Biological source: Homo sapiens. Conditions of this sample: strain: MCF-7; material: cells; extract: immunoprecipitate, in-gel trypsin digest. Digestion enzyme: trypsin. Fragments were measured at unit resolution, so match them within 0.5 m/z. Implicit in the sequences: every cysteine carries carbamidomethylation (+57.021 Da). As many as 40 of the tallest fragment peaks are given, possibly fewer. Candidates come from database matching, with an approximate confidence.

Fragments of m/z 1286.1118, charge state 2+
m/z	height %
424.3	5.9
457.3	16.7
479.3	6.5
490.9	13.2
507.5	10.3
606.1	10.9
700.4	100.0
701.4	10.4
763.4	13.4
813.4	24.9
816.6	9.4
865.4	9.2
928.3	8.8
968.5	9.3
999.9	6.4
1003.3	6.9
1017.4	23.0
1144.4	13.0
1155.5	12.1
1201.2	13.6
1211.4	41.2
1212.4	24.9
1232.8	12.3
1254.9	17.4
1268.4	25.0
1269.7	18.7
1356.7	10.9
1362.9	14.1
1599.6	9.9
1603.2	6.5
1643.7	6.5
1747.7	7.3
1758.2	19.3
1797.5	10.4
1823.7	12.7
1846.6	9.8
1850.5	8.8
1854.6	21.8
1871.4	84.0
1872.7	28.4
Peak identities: 700.4 -> y6; 813.4 -> y7 +I; 928.3 -> y8 +D; 1144.4 -> y10 +DT; 1850.5 -> y16; 606.1 -> b5; 1643.7 -> b14; 1871.4 -> b16 +DI; 479.3 -> a4; 701.4 -> y6 iso1
Best hit: [Acetyl]-MAYVVDLDDEYADTDIPTTLIR
Reliability: low, 40%
Precursor neutral mass: 2570.209 Da